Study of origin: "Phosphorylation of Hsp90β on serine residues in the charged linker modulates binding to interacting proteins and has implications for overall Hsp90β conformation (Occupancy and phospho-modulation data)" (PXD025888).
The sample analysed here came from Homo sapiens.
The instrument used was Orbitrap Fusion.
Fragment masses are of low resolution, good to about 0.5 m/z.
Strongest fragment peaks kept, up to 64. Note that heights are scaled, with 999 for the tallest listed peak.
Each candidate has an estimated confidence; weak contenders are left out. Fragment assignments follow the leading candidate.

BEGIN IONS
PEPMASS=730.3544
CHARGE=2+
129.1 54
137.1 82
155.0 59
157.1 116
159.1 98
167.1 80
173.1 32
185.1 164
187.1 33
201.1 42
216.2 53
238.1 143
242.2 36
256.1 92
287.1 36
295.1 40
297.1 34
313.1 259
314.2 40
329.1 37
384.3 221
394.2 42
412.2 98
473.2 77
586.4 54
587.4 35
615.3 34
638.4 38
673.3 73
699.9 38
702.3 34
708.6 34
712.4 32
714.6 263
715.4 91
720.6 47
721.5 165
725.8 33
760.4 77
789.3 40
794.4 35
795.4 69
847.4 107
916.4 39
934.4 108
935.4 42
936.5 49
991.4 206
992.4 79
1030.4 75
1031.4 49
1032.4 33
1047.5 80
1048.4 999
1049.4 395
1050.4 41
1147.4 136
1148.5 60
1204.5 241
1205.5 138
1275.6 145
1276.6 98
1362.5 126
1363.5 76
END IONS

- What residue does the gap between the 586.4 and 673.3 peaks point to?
  With a residue mass of 87.0, serine (S) matches the gap of 86.9.

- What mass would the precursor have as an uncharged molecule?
  A neutral mass of 1458.694 Da follows from (m/z − 1.00728) × 2.

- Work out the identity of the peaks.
  y3 +GSR[Label:13C(6)15N(4)] 329.1, y5 +GS 473.2, y6 +L 586.4, y7 +S 673.3, y8 +S 760.4, y9 +S 847.4, y10 +S 934.4, y11 +G 991.4, y12 +G 1048.4, y13 +V 1147.4, y14 +G 1204.5, y15 2+ +A 638.4, y16 +S 1362.5, b3 +PSA 256.1, b4 +G 313.1, b5 +V 412.2, y10-H2O 916.4, y12-H2O 1030.4, b3-H2O 238.1, b4-H2O 295.1, b5-H2O 394.2, a2 157.1, a5 384.3, b2-H2O or y1-H2O 167.1, b2 or y1 185.1, y15 or b16 1275.6, precursor-H2O 2+ 721.5, y10 13C 935.4, y11 13C 992.4, y12 13C 1049.4, y13 13C 1148.5, y14 13C 1205.5, y16 13C 1363.5

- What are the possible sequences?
  PSAGVGGSSSSLGSGSR[Label:13C(6)15N(4)] (prob. 0.99)

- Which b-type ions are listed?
  b3, b4 and b5.

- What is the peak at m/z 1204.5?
  Peak at m/z 1204.5, assigned y14: the last 14 residues (GVGGSSSSLGSGSR), charge 1+.

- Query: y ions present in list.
  y3, y5, y6, y7, y8, y9, y10, y11, y12, y13, y14, y15 and y16.

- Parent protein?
  E3 ubiquitin-protein ligase COP1 (COP1, Q8NHY2), residues 95 to 111.